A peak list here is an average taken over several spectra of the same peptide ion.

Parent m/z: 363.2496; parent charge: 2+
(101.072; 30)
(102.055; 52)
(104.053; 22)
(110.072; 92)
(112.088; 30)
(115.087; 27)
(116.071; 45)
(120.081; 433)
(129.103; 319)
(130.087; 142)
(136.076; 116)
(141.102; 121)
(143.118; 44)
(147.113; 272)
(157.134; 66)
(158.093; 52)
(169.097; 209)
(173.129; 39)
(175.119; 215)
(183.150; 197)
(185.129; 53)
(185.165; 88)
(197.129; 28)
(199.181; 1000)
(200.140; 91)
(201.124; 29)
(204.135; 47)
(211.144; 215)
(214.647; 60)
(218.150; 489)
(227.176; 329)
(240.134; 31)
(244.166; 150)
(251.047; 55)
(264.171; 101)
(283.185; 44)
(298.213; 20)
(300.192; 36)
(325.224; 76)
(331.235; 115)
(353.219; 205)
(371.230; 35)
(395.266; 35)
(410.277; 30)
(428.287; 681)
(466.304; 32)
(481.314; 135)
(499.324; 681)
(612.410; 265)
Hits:
- LLAPLAK - almost certain
Formula: C35H64N8O8 | Intensity explained: 73% | Cleavages seen: 6 of 6 | Order not shown by the fragments: none
Fragment annotation: 129.103 (y1-H2O), 130.087 (y1-NH3), 141.102 (AP-CO internal), 147.113 (y1), 157.134 (LA-CO internal), 169.097 (AP internal), 183.150 (PL-CO internal), 185.129 (LA internal), 199.181 (a2), 200.140 (y2-H2O), 201.124 (y2-NH3), 211.144 (PL internal), 214.647 (y4++), 218.150 (y2), 227.176 (b2), 298.213 (b3), 331.235 (y3), 353.219 (APLA internal), 395.266 (b4), 410.277 (y4-H2O), 428.287 (y4), 499.324 (y5), 612.410 (y6)

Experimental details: The specimen is from Escherichia coli. Fragment ions were generated by HCD.